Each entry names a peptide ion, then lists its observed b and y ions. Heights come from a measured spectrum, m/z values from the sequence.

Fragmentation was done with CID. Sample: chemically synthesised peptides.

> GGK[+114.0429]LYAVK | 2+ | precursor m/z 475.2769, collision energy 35
m/z 147.11 (I 6) [y1]
m/z 246.18 (I 7) [y2]
m/z 317.22 (I 15) [y3]
m/z 352.69 (I 1) [b6++]
m/z 357.19 (I 14) [b3]
m/z 402.22 (I 2) [b7++]
m/z 418.26 (I 100) [y6++]
m/z 446.77 (I 42) [y7++]
m/z 470.27 (I 3) [b4]
m/z 480.28 (I 5) [y4]
m/z 593.37 (I 19) [y5]
m/z 633.34 (I 11) [b5]
m/z 704.37 (I 6) [b6]
m/z 803.44 (I 21) [b7]
m/z 835.50 (I 4) [y6]

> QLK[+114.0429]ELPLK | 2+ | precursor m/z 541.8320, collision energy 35
m/z 242.15 (I 8) [b2]
m/z 260.20 (I 5) [y2]
m/z 300.19 (I 2) [y5++]
m/z 357.25 (I 100) [y3]
m/z 412.24 (I 3) [b6++]
m/z 421.26 (I 33) [y6++]
m/z 468.78 (I 4) [b7++]
m/z 470.33 (I 63) [y4]
m/z 477.80 (I 14) [y7++]
m/z 484.29 (I 47) [b3]
m/z 599.38 (I 50) [y5]
m/z 613.33 (I 9) [b4]
m/z 726.41 (I 11) [b5]
m/z 823.47 (I 3) [b6]
m/z 841.51 (I 22) [y6]
m/z 936.55 (I 5) [b7]
m/z 954.60 (I 3) [y7]

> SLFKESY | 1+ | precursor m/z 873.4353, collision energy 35
m/z 348.19 (I 12) [b3]
m/z 398.16 (I 1) [y3]
m/z 476.29 (I 21) [b4]
m/z 526.25 (I 27) [y4]
m/z 605.33 (I 100) [b5]
m/z 673.32 (I 39) [y5]
m/z 692.36 (I 78) [b6]

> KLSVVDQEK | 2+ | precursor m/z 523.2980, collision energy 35
m/z 242.19 (I 11) [b2]
m/z 276.16 (I 3) [y2]
m/z 329.22 (I 2) [b3]
m/z 404.21 (I 22) [y3]
m/z 428.29 (I 6) [b4]
m/z 450.25 (I 1) [b8++]
m/z 527.36 (I 3) [b5]
m/z 618.31 (I 23) [y5]
m/z 642.38 (I 32) [b6]
m/z 717.38 (I 13) [y6]
m/z 770.44 (I 3) [b7]
m/z 804.41 (I 100) [y7]
m/z 899.48 (I 12) [b8]
m/z 917.49 (I 61) [y8]

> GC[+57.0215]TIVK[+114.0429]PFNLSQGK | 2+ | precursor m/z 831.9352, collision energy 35
m/z 319.11 (I 2) [b3]
m/z 332.19 (I 1) [y3]
m/z 419.22 (I 6) [y4]
m/z 432.19 (I 5) [b4]
m/z 509.26 (I 2) [b8++]
m/z 531.26 (I 9) [b5]
m/z 532.31 (I 5) [y5]
m/z 566.81 (I 8) [y9++]
m/z 616.34 (I 8) [y10++]
m/z 646.35 (I 5) [y6]
m/z 666.34 (I 2) [b11++]
m/z 672.89 (I 8) [y11++]
m/z 723.41 (I 14) [y12++]
m/z 730.37 (I 2) [b12++]
m/z 758.88 (I 2) [b13++]
m/z 773.40 (I 47) [b6]
m/z 793.42 (I 4) [y7]
m/z 803.42 (I 4) [y13++]
m/z 890.47 (I 100) [y8]
m/z 1017.52 (I 4) [b8]
m/z 1131.56 (I 2) [b9]
m/z 1132.61 (I 41) [y9]
m/z 1231.68 (I 21) [y10]
m/z 1244.65 (I 4) [b10]
m/z 1331.68 (I 2) [b11]
m/z 1344.76 (I 2) [y11]
m/z 1459.74 (I 3) [b12]

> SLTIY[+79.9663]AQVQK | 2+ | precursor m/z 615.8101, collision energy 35
m/z 201.12 (I 3) [b2]
m/z 275.17 (I 2) [y2]
m/z 302.17 (I 8) [b3]
m/z 374.24 (I 4) [y3]
m/z 415.26 (I 3) [b4]
m/z 465.23 (I 6) [y7++]
m/z 502.30 (I 4) [y4]
m/z 515.75 (I 100) [y8++]
m/z 572.29 (I 1) [y9++]
m/z 573.34 (I 15) [y5]
m/z 658.28 (I 7) [b5]
m/z 729.32 (I 3) [b6]
m/z 816.37 (I 40) [y6]
m/z 857.38 (I 3) [b7]
m/z 929.45 (I 18) [y7]
m/z 956.45 (I 4) [b8]
m/z 1030.50 (I 18) [y8]
m/z 1084.51 (I 5) [b9]

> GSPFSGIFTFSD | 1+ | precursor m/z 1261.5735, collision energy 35
m/z 616.26 (I 7) [y5]
m/z 646.32 (I 10) [b7]
m/z 729.35 (I 4) [y6]
m/z 786.37 (I 2) [y7]
m/z 793.39 (I 17) [b8]
m/z 873.40 (I 10) [y8]
m/z 894.44 (I 26) [b9]
m/z 1041.50 (I 67) [b10]
m/z 1117.52 (I 100) [y10]
m/z 1128.54 (I 30) [b11]

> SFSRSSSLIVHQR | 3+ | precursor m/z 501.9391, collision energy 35
m/z 175.12 (I 11) [y1]
m/z 220.62 (I 17) [y3++]
m/z 235.11 (I 5) [b2]
m/z 239.62 (I 1) [b4++]
m/z 270.16 (I 22) [y4++]
m/z 303.18 (I 23) [y2]
m/z 322.14 (I 2) [b3]
m/z 326.66 (I 13) [b6++]
m/z 370.17 (I 4) [b7++]
m/z 383.24 (I 8) [y6++]
m/z 426.71 (I 10) [b8++]
m/z 440.24 (I 82) [y3]
m/z 470.27 (I 30) [y8++]
m/z 478.24 (I 11) [b4]
m/z 483.26 (I 69) [b9++]
m/z 513.79 (I 2) [y9++]
m/z 532.79 (I 6) [b10++]
m/z 539.30 (I 100) [y4]
m/z 565.27 (I 5) [b5]
m/z 591.84 (I 5) [y10++]
m/z 601.32 (I 19) [b11++]
m/z 635.35 (I 30) [y11++]
m/z 652.30 (I 47) [b6]
m/z 665.35 (I 12) [b12++]
m/z 708.89 (I 4) [y12++]
m/z 739.34 (I 14) [b7]
m/z 765.47 (I 2) [y6]
m/z 852.51 (I 59) [y7]
m/z 965.51 (I 23) [b9]
m/z 1064.57 (I 8) [b10]

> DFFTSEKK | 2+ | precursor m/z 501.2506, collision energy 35
m/z 147.11 (I 3) [y1]
m/z 263.10 (I 30) [b2]
m/z 275.21 (I 31) [y2]
m/z 370.20 (I 21) [y6++]
m/z 404.25 (I 3) [y3]
m/z 410.17 (I 9) [b3]
m/z 428.20 (I 1) [b7++]
m/z 443.74 (I 89) [y7++]
m/z 491.28 (I 41) [y4]
m/z 511.22 (I 5) [b4]
m/z 592.33 (I 63) [y5]
m/z 727.29 (I 10) [b6]
m/z 739.40 (I 100) [y6]
m/z 855.39 (I 3) [b7]

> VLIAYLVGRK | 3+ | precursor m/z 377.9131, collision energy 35
m/z 213.16 (I 16) [b2]
m/z 360.24 (I 1) [y3]
m/z 368.23 (I 1) [y6++]
m/z 403.75 (I 7) [y7++]
m/z 459.30 (I 1) [y4]
m/z 460.29 (I 100) [y8++]
m/z 516.83 (I 14) [y9++]

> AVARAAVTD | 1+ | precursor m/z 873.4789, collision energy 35
m/z 398.25 (I 35) [b4]
m/z 469.29 (I 9) [b5]
m/z 540.33 (I 20) [b6]
m/z 632.34 (I 11) [y6]
m/z 639.39 (I 30) [b7]
m/z 703.37 (I 24) [y7]
m/z 740.44 (I 100) [b8]
m/z 802.44 (I 55) [y8]

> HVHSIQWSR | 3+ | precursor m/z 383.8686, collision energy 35
m/z 175.12 (I 5) [y1]
m/z 187.60 (I 3) [b3++]
m/z 224.62 (I 3) [y3++]
m/z 231.12 (I 9) [b4++]
m/z 237.13 (I 5) [b2]
m/z 262.15 (I 8) [y2]
m/z 287.66 (I 31) [b5++]
m/z 288.65 (I 14) [y4++]
m/z 345.19 (I 17) [y5++]
m/z 351.69 (I 61) [b6++]
m/z 374.19 (I 8) [b3]
m/z 444.73 (I 9) [b7++]
m/z 448.23 (I 55) [y3]
m/z 457.24 (I 3) [y7++]
m/z 461.23 (I 19) [b4]
m/z 506.77 (I 6) [y8++]
m/z 574.31 (I 9) [b5]
m/z 576.29 (I 100) [y4]
m/z 689.37 (I 3) [y5]
m/z 702.37 (I 3) [b6]
m/z 776.40 (I 2) [y6]